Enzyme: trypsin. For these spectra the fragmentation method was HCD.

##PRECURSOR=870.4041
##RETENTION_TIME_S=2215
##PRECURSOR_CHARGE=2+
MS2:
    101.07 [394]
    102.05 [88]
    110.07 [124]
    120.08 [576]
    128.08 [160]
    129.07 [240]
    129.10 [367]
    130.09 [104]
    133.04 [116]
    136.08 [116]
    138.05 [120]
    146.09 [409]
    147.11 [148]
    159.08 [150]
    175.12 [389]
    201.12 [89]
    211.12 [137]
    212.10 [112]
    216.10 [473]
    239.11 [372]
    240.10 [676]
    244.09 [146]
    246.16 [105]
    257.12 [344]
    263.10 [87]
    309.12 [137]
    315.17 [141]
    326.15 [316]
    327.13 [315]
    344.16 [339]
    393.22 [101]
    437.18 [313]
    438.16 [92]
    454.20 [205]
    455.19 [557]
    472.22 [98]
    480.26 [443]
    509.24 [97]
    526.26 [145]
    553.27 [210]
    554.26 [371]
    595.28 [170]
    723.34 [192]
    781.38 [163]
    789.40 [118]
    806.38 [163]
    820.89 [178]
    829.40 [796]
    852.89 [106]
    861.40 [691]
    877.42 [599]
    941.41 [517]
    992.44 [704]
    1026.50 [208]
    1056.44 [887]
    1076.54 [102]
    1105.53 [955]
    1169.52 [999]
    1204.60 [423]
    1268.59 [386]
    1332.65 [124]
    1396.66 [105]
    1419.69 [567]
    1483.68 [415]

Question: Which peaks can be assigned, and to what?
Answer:
ion	m/z
y1	175.12
y2	246.16
y3	393.22
y4	480.26
y5	595.28
y6	723.34
y8	941.41
y9	1056.44
y10	1169.52
y11	1268.59
y12	1396.66
y13	1483.68
y14^2	806.38
b2	257.12
b3	344.16
b4	472.22
y8-CH4SO	877.42
y9-CH4SO	992.44
y10-CH4SO	1105.53
y11-CH4SO	1204.60
y12-CH4SO	1332.65
y13-CH4SO	1419.69
b2-H2O	239.11
b2-NH3	240.10
b3-H2O	326.15
b3-NH3	327.13
b4-H2O	454.20
b4-NH3	455.19
b5-H2O	553.27
b5-NH3	554.26
b7-H2O	781.38
a1	101.07
prec-H2O^2	861.40
int. QS	216.10
int. QD	244.09
int. SQV	315.17
Imm-F	120.08

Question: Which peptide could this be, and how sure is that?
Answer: QQSQVLDAM[Oxidation]QDSFAR
P(correct): 99%

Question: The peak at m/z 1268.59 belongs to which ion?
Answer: Ion: y11. m/z: 1268.59. Corresponds to the last 11 residues (VLDAMQDSFAR), charge 1+.

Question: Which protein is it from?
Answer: Clusterin (Clu, Q06890), residues 167 to 181.

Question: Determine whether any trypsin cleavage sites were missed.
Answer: Zero missed sites.